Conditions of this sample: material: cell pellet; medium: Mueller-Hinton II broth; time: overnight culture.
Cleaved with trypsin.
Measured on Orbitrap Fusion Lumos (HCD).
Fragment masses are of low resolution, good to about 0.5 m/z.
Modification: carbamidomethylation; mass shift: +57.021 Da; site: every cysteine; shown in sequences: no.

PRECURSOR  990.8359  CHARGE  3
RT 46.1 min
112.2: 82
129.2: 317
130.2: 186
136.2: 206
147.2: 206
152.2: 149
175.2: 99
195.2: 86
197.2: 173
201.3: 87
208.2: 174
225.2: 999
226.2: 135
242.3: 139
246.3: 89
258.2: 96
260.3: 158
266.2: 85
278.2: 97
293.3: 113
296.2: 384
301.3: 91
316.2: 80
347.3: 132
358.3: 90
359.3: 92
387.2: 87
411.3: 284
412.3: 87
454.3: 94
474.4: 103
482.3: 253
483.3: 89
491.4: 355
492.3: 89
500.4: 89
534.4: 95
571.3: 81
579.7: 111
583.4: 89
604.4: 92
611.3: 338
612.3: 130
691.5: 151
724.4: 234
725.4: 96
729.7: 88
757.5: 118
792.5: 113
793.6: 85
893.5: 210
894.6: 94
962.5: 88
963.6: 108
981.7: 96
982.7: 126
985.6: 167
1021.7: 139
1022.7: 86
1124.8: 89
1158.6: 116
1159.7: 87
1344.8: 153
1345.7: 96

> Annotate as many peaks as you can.
147.2: y1 | 260.3: y2 | 347.3: y3 | 491.4: y5 | 246.3: y5^2+ | 604.4: y6 | 691.5: y7 | 792.5: y8 | 893.5: y9 | 1021.7: y10 | 1158.6: y11 | 1344.8: y13 | 729.7: y14^2+ | 225.2: b2 | 296.2: b3 | 411.3: b4 | 482.3: b5 | 611.3: b6 | 724.4: b7 | 981.7: b9 | 757.5: b13^2+ | 129.2: y1-H2O | 474.4: y5-NH3 | 278.2: b3-H2O | 963.6: b9-H2O | 197.2: a2 | 454.3: a5 | 136.2: immonium Y | 412.3: b4 isotope | 483.3: b5 isotope | 492.3: y5 isotope | 612.3: b6 isotope | 725.4: b7 isotope | 894.6: y9 isotope | 1022.7: y10 isotope | 1159.7: y11 isotope | 1345.7: y13 isotope

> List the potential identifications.
SHADAELKEYLQQLGEHQTTSIGSSLK
Estimated confidence: almost certain, 99%

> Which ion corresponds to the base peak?
Ion b2 is the peak at m/z 225.2: the first 2 residues (SH), charge 1+.

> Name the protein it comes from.
3'(2'),5'-bisphosphate nucleotidase CysQ (cysQ, Q8XCG6), residues 157 to 183.

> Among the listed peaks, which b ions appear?
b2, b3, b4, b5, b6, b7, b9 and b13.